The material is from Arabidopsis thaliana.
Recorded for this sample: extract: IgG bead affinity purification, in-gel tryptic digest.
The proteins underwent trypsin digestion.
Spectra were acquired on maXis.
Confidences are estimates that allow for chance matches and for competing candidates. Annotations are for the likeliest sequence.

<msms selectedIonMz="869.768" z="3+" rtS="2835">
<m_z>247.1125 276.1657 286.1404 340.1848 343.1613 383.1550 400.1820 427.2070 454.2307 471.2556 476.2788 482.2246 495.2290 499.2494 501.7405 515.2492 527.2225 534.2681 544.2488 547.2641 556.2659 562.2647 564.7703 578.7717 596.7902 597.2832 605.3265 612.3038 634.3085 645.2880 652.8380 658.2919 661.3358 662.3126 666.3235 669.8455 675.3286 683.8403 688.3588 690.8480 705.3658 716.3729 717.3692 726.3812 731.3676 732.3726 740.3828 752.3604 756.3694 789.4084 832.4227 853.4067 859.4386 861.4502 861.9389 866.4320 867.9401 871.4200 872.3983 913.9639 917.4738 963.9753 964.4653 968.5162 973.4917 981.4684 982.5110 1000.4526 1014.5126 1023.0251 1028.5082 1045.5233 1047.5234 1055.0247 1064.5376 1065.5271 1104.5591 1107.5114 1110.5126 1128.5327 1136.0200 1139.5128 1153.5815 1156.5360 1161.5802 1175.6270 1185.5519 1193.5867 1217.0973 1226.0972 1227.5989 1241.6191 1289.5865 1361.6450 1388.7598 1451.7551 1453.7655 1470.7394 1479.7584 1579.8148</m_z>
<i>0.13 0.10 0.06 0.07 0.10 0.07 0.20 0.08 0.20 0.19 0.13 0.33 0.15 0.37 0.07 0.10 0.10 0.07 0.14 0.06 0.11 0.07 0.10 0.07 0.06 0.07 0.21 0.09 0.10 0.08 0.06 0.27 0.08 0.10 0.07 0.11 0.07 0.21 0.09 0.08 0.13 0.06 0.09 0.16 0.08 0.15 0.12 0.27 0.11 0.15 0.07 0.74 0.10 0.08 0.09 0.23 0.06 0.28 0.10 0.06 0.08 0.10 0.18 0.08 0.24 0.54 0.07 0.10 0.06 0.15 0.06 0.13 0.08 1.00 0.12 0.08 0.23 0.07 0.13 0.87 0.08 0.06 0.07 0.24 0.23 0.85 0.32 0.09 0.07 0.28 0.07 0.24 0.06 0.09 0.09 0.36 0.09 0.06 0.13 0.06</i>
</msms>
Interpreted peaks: 276.17 y2; 476.28 y4; 605.33 y5; 752.36 y6; 853.41 y7; 427.21 y7(2+); 981.47 y8; 1128.53 y9; 564.77 y9(2+); 1241.62 y10; 1451.76 y12; 726.38 y12(2+); 1579.81 y13; 973.49 y16(2+); 1055.02 y17(2+); 1104.56 y18(2+); 1161.58 y19(2+); 1226.10 y20(2+); 286.14 b3; 400.18 b4; 499.25 b5; 662.31 b6; 1156.54 b10; 578.77 b10(2+); 683.84 b12(2+); 1479.76 b13; 740.38 b13(2+); 1217.10 b21(2+); 688.36 y6-CH4SO; 789.41 y7-CH4SO; 917.47 y8-CH4SO; 1064.54 y9-CH4SO; 612.30 y10-H2O(2+); 717.37 y12-H2O(2+); 913.96 y15-H2O(2+); 1023.03 y17-CH4SO(2+); 383.16 b4-NH3; 482.22 b5-NH3; 645.29 b6-NH3; 1139.51 b10-NH3; 675.33 b12-NH3(2+); 471.26 a5; 343.16 int(VEN); 495.23 int(TQHQ)
Possible identities: {"GVENVYTQHQPLLFQTM[+15.9949]ESITR": "99%"}
Calculated mass: 2606.2799 Da
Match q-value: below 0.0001
Protein match: Vacuolar protein sorting-associated protein 45 homolog (VPS45, O49048)
Residues: 466-487
Protein's organism: Arabidopsis thaliana
Precursor neutral mass: 2606.282 Da
Order taken from the database: G1-V2, T7-H9, P11-L12, S19-I20